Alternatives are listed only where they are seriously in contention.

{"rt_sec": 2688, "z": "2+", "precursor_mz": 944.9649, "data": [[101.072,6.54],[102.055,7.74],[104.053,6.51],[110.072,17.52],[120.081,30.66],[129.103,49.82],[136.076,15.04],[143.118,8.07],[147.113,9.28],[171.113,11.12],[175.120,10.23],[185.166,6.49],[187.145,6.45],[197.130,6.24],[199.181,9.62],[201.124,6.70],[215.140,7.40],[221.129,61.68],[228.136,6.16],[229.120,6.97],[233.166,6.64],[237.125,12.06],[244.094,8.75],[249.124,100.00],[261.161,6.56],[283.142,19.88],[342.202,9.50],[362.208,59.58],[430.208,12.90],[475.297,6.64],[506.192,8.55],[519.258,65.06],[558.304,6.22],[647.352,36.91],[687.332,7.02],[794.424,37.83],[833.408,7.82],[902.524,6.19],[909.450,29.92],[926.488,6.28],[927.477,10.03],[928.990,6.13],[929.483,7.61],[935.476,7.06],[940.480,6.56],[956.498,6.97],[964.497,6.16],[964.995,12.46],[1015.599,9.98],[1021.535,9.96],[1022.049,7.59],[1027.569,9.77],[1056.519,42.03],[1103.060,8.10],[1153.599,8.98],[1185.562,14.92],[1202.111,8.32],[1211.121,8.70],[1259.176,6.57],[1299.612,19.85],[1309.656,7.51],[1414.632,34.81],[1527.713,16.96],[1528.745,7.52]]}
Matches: {"TFLLDNEFDFKPGQFA": "very high"}
Elemental formula: C90H125N19O26
Calculated monoisotopic mass: 1887.9043 Da
Backbone bonds with an ion: 11 of 15
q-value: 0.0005
Protein: Probable dihydroorotate dehydrogenase B (NAD(+)), electron transfer subunit (pyrK, Q6LYR9)
Protein positions: 21-36
Observed mass: 1887.915 Da
Order not fixed by the main ion series: T1-F2, P12-Q14, F15-A16
Ion assignments:
101.072,immonium Q
102.055,immonium E
120.081,immonium F
201.124,int. LD-CO
221.129,a2
229.120,int. LD
233.166,int. FL-CO
237.125,y2
244.094,int. NE
249.124,b2
261.161,int. FL
283.142,int. PGQ
342.202,int. LLD
362.208,b3
430.208,int. PGQF
475.297,b4
506.192,int. DNEF
519.258,y5
647.352,y6
687.332,b6-NH3
794.424,y7
833.408,b7
909.450,y8
1056.519,y9
1185.562,y10
1299.612,y11
1414.632,y12
1527.713,y13

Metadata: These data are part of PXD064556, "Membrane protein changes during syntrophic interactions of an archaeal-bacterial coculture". The study's record names Nitratidesulfovibrio vulgaris str. Hildenborough and Methanococcus maripaludis S2. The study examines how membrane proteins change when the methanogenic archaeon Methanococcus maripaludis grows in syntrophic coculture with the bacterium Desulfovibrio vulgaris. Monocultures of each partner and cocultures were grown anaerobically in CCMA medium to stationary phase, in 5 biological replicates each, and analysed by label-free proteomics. Experimental condition: treatment: monoculture; material: whole cells; medium: CCMA medium, anaerobic, 37 °C; time: stationary phase. Cleavage enzyme: trypsin. The measurements used Orbitrap Exploris 480 as the mass spectrometer and HCD for fragmentation.